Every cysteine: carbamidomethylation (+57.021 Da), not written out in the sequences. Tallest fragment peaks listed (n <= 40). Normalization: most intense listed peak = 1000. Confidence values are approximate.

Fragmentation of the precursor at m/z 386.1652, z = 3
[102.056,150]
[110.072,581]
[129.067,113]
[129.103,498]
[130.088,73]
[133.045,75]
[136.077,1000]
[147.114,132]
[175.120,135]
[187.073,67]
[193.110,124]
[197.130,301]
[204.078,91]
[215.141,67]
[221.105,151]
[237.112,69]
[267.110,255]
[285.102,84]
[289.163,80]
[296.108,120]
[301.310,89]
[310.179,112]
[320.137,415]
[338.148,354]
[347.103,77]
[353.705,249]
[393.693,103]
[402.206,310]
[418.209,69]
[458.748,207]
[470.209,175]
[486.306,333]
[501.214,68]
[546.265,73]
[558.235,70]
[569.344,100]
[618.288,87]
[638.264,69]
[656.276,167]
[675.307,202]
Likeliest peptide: HEAYGECYK
Chance of being right: 0.99
Modifications: only the fixed ones
Precursor mass error: +7.1 ppm
Intensity explained: 58%
Source protein: Collagen alpha-2(VI) chain (COL6A2, P12110)
Protein positions: 240-248
Protein's organism: Homo sapiens
Neutral mass: 1155.474 Da
Order not shown by the fragments: H1-E2
Interpreted peaks: 147.11 = y1; 310.18 = y2; 470.21 = y3; 656.28 = y5; 267.11 = b2; 338.15 = b3; 501.21 = b4; 558.24 = b5; 129.10 = y1-H2O; 130.09 = y1-NH3; 638.26 = y5-H2O; 320.14 = b3-H2O; 187.07 = internal GE; 347.10 = internal GEC; 102.06 = immonium E; 110.07 = immonium H; 133.05 = immonium C(cam); 136.08 = immonium Y

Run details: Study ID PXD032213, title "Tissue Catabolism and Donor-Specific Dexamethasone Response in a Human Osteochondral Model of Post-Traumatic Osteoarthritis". Sample species: Homo sapiens. The sample: material: explant culture medium; clinical group: normal (Collins grade 0-1); treatment: mechanical injury + TNF-alpha/IL-6/sIL-6R; dose: 60% strain impact; 25 ng/mL TNF-alpha + 50 ng/mL IL-6 + 250 ng/mL sIL-6R; time: pooled medium days 3-21; medium: low-glucose phenol red-free DMEM. Proteins were proteolysed with trypsin. Fragmentation: HCD; instrument: Q Exactive HF-X.